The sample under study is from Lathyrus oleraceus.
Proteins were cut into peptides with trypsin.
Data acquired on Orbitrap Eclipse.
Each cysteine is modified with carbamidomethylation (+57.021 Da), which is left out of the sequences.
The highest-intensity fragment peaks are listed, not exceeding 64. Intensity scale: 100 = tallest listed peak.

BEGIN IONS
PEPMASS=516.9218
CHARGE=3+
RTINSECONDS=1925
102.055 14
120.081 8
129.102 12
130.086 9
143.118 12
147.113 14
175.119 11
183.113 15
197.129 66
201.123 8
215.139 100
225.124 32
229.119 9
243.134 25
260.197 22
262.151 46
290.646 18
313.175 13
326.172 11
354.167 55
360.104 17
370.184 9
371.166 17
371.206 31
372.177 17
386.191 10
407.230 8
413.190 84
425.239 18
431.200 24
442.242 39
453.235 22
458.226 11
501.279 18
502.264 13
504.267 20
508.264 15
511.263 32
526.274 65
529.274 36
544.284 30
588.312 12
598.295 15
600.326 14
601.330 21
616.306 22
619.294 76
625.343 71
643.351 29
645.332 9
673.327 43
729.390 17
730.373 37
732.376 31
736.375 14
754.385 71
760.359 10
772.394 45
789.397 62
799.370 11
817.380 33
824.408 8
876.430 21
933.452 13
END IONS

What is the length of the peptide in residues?
Residues: 15.

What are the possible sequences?
RVDASSGSGLDDELK
Estimated probability: 99%

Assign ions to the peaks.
{"y1 +K": 147.113, "y2 +L": 260.197, "y4 +DE": 504.267, "y5 +D": 619.294, "y6 +L": 732.376, "y7 +G": 789.397, "y8 +S": 876.430, "y9 +G": 933.452, "b3 +RVD": 371.206, "b4 +A": 442.242, "b5 +S": 529.274, "b6 +S": 616.306, "b7 +G": 673.327, "b8 +S": 760.359, "b9 +G": 817.380, "y1-H2O": 129.102, "y1-NH3": 130.086, "y9-H2O^2+": 458.226, "b2-NH3^2+": 120.081, "b5-H2O": 511.263, "b6-H2O": 598.295, "b9-H2O": 799.370, "a5": 501.279, "a6": 588.312, "a7": 645.332, "int. DDE": 360.104, "E immonium": 102.055}